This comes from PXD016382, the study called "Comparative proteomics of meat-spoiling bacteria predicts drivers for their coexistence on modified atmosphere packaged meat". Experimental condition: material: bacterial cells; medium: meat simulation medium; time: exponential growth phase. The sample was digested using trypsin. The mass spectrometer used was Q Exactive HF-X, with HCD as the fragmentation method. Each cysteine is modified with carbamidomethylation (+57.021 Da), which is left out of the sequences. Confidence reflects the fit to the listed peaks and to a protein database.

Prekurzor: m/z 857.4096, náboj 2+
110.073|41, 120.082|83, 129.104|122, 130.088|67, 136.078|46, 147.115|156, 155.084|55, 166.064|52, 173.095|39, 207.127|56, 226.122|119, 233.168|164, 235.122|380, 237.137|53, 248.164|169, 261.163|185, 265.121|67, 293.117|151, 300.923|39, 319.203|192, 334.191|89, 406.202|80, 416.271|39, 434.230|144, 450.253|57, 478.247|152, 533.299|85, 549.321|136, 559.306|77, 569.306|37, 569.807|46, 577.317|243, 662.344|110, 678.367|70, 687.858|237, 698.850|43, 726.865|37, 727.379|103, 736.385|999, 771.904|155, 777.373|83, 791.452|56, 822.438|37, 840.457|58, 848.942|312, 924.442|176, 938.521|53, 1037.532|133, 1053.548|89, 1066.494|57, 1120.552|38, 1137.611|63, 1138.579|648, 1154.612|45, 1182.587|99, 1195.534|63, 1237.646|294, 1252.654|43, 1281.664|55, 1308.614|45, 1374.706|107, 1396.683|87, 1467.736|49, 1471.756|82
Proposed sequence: YELLENEMTSEEVK
Conf.: 90%
Other contenders: nothing close
Molecular formula: C73H116N16O29S; Theoretical neutral mass: 1712.7815 Da; Precursor mass error: +13.5 ppm; Bond coverage: 5 of 13; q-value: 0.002; Observed mass: 1712.805 Da; Order not fixed by the main ion series: Y1-E2, N6-V13
Annotation: 147.12 = y1, 293.12 = b2, 129.10 = y1-H2O, 406.20 = b3, 265.12 = a2, 130.09 = y1-NH3, 1195.53 = y10, 1066.49 = y9, 136.08 = immonium Y, 1308.61 = y11
Likely also present: ATAPHVTLFDEVDATK, charge 2, m/z 857.95; its peaks: 173.10 = b2, 248.16 = y2, 319.20 = y3, 434.23 = y4, 478.25 = b5, 533.30 = y5, 577.32 = b6, 662.34 = y6, 678.37 = b7, 777.37 = y7, 791.45 = b8, 924.44 = y8, 938.52 = b9, 1037.53 = y9, 1053.55 = b10, 1138.58 = y10, 1182.59 = b11, 1237.65 = y11, 1281.66 = b12, 1374.71 = y12, 1396.68 = b13, 1467.74 = b14, 1471.76 = y13